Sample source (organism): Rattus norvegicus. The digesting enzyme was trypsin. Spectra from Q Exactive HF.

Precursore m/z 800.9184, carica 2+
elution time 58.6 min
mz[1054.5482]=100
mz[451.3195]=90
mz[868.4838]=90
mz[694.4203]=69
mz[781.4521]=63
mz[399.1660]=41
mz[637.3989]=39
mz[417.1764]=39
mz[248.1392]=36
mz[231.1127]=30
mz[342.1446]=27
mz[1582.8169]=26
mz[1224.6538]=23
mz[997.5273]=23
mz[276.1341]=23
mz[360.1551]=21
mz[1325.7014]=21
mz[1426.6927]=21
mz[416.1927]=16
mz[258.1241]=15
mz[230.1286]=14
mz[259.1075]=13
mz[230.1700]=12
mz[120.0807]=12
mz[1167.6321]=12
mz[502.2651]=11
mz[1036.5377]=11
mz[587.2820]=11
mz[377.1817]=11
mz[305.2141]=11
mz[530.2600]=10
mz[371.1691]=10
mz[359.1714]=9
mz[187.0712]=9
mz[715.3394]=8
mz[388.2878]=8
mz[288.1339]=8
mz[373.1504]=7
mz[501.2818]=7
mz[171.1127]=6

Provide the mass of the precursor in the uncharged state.
A neutral mass of 1599.822 Da follows from (m/z − 1.00728) × 2.

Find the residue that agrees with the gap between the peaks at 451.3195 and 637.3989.
Here the gap is 186.0794, a match for tryptophan (W) with its residue mass of 186.0793.

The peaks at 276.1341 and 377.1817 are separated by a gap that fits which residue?
Peak-to-peak difference 101.0476; matches threonine (T), residue mass 101.0477.

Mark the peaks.
  451.3195 y1
  637.3989 y2
  694.4203 y3
  781.4521 y4
  868.4838 y5
  997.5273 y6
  1054.5482 y7
  1167.6321 y8
  1224.6538 y9
  1325.7014 y10
  276.1341 b2
  377.1817 b3
  1036.5377 y7-18
  258.1241 b2-18
  259.1075 b2-17
  359.1714 b3-18
  360.1551 b3-17
  416.1927 b4-18
  417.1764 b4-17
  530.2600 b5-17
  587.2820 b6-17
  715.3394 b7-18
  248.1392 a2
  171.1127 int(GL)
  187.0712 int(GE)
  120.0807 immonium F
  305.2141 cleaved tag

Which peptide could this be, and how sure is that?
{"QFTGLGESSGWK(+304.21)": "confident"}

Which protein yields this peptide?
Palmitoyl thioesterase CPT1C (Cpt1c, F1LN46), residues 770 to 781.

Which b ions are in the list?
b2 and b3.